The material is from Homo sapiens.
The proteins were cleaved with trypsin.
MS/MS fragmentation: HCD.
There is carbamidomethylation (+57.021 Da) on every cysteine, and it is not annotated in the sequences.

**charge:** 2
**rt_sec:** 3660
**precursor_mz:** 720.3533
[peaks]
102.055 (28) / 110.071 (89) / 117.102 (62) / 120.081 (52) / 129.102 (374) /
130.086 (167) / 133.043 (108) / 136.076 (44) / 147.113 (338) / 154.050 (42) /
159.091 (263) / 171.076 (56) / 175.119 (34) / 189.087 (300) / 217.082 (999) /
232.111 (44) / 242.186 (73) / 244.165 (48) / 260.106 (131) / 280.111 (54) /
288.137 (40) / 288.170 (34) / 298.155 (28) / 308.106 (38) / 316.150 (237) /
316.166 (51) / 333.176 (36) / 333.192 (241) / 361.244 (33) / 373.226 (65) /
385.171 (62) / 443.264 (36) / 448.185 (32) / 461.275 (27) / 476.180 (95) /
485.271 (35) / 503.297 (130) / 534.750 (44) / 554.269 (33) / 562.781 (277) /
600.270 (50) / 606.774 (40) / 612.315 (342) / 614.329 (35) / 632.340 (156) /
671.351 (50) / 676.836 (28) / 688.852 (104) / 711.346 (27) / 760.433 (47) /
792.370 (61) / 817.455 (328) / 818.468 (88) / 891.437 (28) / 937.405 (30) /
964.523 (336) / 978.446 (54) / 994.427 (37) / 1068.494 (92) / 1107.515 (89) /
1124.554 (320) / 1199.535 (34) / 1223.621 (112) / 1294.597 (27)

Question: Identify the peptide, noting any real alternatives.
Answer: SEVCFGKEGLWK
How sure: 0.99

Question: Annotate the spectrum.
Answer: b2 at 217.082, y1-H2O at 129.102, y10++ at 612.315, y1 at 147.113, y8 at 964.523, y7 at 817.455, y9 at 1124.554, a2 at 189.087, y9++ at 562.781, imm. W at 159.091, y2 at 333.192, b3 at 316.150, y1-NH3 at 130.086, y5 at 632.340, internal VC at 260.106, y4 at 503.297, y10 at 1223.621, imm. C(cam) at 133.043, b4 at 476.180, b10 at 1107.515, internal CF-CO at 280.111, imm. F at 120.081, y2-NH3 at 316.166, y6 at 760.433, internal VC-CO at 232.111, internal CF at 308.106, b9 at 994.427, y5-H2O at 614.329, a4 at 448.185, b8 at 937.405, imm. E at 102.055, y11++ at 676.836, precursor-H2O++ at 711.346

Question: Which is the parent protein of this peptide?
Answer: Guanine nucleotide-binding protein-like 3 (GNL3, Q9BVP2), residues 231 to 242.

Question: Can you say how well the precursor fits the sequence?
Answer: The calculated value is m/z 720.3530, and the resulting error is +0.4 ppm.